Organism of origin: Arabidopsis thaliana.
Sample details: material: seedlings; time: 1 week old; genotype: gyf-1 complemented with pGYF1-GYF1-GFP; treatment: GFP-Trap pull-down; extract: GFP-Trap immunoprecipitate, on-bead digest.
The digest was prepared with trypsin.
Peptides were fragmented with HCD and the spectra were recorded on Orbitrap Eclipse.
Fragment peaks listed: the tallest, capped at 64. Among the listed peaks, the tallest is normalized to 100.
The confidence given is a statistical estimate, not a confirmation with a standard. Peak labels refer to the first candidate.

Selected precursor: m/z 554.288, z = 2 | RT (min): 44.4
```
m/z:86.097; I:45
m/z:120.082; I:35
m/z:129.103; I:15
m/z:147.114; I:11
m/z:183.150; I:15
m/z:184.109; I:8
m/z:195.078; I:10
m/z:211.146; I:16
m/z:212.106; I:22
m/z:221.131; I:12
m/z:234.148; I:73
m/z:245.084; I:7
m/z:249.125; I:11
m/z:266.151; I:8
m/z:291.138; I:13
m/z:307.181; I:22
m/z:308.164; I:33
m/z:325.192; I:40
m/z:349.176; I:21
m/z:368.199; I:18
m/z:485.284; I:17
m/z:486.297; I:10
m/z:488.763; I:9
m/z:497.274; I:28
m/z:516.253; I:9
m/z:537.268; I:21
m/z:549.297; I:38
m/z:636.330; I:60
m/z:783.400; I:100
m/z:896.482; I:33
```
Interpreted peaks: 86.097: immonium L/I, 120.082: immonium F, 129.103: y1-H2O+, 147.114: y1+, 183.150: int(PL-CO), 184.109: a2+, 195.078: b2-NH3+, 211.146: int(PL), 212.106: b2+, 234.148: y2+, 307.181: b3-H2O+, 308.164: b3-NH3+, 325.192: b3+, 349.176: y3+, 488.763: y9-NH3++, 497.274: y9++, 549.297: y5+, 636.330: y6+, 783.400: y7+, 896.482: y8+
Best hit: NPLFSSLDSK
Match probability: 99%
PTMs: none; Formula: C49H78N12O17; Matched intensity: 83%; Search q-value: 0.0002; Precursor neutral mass: 1106.561 Da; Order not fixed by the main ion series: S6-L7